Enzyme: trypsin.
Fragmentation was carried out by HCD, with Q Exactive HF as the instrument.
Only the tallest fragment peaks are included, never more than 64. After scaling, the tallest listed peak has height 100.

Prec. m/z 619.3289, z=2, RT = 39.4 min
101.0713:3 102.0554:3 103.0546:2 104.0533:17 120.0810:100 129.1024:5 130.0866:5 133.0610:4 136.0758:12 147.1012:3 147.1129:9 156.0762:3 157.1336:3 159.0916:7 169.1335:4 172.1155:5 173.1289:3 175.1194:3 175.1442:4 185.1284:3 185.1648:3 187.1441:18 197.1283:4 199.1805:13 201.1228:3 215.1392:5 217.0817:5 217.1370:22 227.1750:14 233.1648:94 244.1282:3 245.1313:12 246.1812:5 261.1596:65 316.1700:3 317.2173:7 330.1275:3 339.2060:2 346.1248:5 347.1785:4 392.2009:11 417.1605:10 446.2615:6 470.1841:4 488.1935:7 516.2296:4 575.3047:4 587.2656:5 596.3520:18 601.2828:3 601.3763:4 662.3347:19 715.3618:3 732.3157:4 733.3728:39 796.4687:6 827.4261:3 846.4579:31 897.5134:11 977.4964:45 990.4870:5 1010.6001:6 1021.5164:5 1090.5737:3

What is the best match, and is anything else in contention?
- FLMLASEEAVK (prob. 99%)

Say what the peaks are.
immonium E 102.06
immonium M 104.05
immonium F 120.08
y1-H2O 129.10
y1-NH3 130.09
y1 147.11
internal LA-CO 157.13
internal LA 185.13
internal SE 217.08
internal LM-CO 217.14
a2 233.16
internal LM 245.13
y2 246.18
b2 261.16
internal MLA 316.17
y3 317.22
internal EEA 330.13
internal SEE 346.12
b3 392.20
internal ASEE 417.16
y4 446.26
y5 575.30
y6 662.33
y7-H2O 715.36
y7 733.37
y8 846.46
y9 977.50
y10 1090.57

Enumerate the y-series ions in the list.
y1, y2, y3, y4, y5, y6, y7, y8, y9 and y10.

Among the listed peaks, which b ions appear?
b2 and b3.

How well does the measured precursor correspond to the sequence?
Against the calculated m/z of 619.3285, the error is +0.7 ppm.

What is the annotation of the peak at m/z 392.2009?
The peak at m/z 392.2009 is b3: the first 3 residues (FLM), charge 1+.